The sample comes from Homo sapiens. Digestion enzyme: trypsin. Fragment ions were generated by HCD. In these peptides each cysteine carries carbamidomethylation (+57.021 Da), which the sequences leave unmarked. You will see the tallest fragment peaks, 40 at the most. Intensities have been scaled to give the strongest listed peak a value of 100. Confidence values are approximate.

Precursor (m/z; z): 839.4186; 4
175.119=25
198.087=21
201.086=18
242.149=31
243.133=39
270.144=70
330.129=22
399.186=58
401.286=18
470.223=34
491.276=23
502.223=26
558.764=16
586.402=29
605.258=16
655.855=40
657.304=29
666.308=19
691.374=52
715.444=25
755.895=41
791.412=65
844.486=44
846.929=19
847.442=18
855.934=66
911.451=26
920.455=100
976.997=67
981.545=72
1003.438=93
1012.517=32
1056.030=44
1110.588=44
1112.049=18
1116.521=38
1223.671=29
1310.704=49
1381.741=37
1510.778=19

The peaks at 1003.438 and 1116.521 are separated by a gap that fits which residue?
A difference of 113.083 is observed; it matches leucine or isoleucine (L/I), residue mass 113.084.

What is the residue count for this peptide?
The peptide is 29 residues long.

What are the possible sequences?
(+43.01)-Q(+0.98)LEAEKMELQSALEEAEASLEHEEGKILR
Estimated confidence: 99%

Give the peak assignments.
175.119 y1
201.086 internal-EA
242.149 internal-LQ
243.133 internal-LE
330.129 internal-EAE
401.286 y3
491.276 y8²⁺
502.223 b8²⁺
558.764 b9²⁺
586.402 y5
655.855 y11²⁺
657.304 b11-H2O²⁺
666.308 b11²⁺
691.374 y12²⁺
715.444 y6
755.895 y13²⁺
791.412 y14²⁺
844.486 y7
846.929 y15-H2O²⁺
855.934 y15²⁺
911.451 y16-H2O²⁺
920.455 y16²⁺
976.997 y17²⁺
981.545 y8
1003.438 b8
1012.517 y18²⁺
1056.030 y19²⁺
1110.588 y9
1116.521 b9
1223.671 y10
1310.704 y11
1381.741 y12
1510.778 y13

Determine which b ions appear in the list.
b8, b9 and b11.

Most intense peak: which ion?
The ion y16²⁺ gives the peak at m/z 920.455; it corresponds to the last 16 residues (EEAEASLEHEEGKILR), charge 2+.